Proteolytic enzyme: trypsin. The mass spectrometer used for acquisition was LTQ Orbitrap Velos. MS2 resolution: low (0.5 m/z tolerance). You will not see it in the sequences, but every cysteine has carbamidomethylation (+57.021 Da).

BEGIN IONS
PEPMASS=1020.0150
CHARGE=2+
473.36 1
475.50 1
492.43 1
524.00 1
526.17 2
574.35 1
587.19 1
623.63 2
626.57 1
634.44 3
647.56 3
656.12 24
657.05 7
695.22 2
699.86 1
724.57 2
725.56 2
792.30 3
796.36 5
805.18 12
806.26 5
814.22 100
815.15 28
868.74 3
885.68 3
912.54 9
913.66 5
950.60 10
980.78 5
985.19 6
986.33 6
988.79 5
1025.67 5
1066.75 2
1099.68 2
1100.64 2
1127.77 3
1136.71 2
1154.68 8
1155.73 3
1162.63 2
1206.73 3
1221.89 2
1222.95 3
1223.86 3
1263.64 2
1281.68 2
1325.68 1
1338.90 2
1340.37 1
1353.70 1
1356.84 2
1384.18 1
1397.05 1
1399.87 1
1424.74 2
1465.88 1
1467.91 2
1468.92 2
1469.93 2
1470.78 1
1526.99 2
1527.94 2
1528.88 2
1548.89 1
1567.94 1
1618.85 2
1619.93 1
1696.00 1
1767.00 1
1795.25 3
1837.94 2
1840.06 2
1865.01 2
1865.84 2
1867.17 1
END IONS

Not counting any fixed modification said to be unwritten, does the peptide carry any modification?
No, none to report.

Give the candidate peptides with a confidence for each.
AILDGSGDREISTTMAFVR (very strong)

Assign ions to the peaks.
[(724.57, "y6"), (912.54, "y8"), (1025.67, "y9"), (1154.68, "y10"), (656.12, "y11++"), (814.22, "y15++"), (885.68, "b9"), (1127.77, "b11"), (1136.71, "y10-H2O"), (805.18, "y15-H2O++"), (1099.68, "a11"), (913.66, "y8 isotope"), (1155.73, "y10 isotope")]

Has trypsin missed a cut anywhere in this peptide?
Yes, 1: after R9.

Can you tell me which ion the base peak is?
Assignment for m/z 814.22: y15++, i.e. the last 15 residues (GSGDREISTTMAFVR), charge 2+.